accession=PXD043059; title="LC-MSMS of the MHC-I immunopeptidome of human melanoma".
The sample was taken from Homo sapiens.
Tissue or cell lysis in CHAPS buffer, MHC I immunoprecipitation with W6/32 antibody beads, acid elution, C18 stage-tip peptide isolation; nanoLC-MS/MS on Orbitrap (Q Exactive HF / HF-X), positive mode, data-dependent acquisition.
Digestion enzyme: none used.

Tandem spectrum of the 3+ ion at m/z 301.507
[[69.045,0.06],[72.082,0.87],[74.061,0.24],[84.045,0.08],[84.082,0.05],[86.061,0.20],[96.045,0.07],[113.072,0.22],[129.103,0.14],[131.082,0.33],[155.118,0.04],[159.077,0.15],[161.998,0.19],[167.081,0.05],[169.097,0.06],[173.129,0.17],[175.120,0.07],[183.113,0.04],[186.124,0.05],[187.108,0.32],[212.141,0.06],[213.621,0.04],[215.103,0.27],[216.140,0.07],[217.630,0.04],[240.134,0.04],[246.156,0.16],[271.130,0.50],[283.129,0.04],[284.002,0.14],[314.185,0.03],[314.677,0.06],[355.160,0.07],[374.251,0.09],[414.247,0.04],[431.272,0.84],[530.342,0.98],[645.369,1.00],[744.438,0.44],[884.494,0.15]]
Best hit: GTVDVGKAR (very strong)
Modifications: none
Chemical formula: C37H67N13O13
Explained intensity: 73%
Backbone bonds with an ion: 7 of 8
Source protein: ADP-ribosylation factor-related protein 1 (ARFRP1, Q13795)
Organism: Homo sapiens
Precursor neutral mass: 901.499 Da
Stretches of unproven order: G1-T2
Fragment ions:
- 72.082: imm V
- 74.061: imm T
- 84.082: imm K-NH3
- 131.082: a2
- 159.077: b2
- 175.120: y1
- 186.124: int GK
- 187.108: int VD-CO
- 215.103: int VD
- 216.140: y4 2+
- 240.134: b3-H2O
- 246.156: y2
- 314.185: y6-H2O 2+
- 314.677: y6-NH3 2+
- 355.160: b4-H2O
- 374.251: y3
- 414.247: y4-NH3
- 431.272: y4
- 530.342: y5
- 645.369: y6
- 744.438: y7